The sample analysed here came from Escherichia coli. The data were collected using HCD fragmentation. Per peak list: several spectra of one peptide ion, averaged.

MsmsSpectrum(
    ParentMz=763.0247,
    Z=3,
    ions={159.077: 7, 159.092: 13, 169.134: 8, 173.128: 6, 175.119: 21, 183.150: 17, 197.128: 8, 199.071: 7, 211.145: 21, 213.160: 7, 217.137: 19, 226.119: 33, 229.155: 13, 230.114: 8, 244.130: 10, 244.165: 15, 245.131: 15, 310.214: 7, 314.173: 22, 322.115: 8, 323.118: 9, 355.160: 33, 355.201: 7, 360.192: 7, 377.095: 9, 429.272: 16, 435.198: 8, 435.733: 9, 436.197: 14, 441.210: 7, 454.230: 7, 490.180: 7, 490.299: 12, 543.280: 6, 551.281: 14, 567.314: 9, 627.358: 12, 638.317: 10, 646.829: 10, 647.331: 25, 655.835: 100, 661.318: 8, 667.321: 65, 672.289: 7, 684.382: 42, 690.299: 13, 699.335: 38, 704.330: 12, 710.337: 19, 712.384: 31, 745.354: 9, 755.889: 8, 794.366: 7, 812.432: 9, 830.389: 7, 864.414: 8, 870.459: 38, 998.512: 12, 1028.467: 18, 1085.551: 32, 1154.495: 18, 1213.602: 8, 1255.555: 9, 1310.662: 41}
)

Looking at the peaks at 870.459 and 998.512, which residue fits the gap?
Gap: 128.053 | Match: glutamine (Q) | Residue mass: 128.059

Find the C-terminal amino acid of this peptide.
The residue is arginine (R).

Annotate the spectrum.
y1 175.12
y4 490.30
y5 627.36
y6 684.38
y7 870.46
y7(2+) 435.73
y8 998.51
y9 1085.55
y9(2+) 543.28
y10 1213.60
y11 1310.66
y11(2+) 655.84
y12(2+) 712.38
y13(2+) 755.89
y14(2+) 812.43
y16(3+) 710.34
b2 159.08
y11-H2O(2+) 646.83
IP-CO internal 183.15
IP internal 211.15
PQ internal 226.12
PQSQ internal 441.21
W immonium 159.09

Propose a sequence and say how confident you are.
ASPC[+305.0682]LSIPQSQWGHTLTR
Confidence in the match: 99%
Also possible: none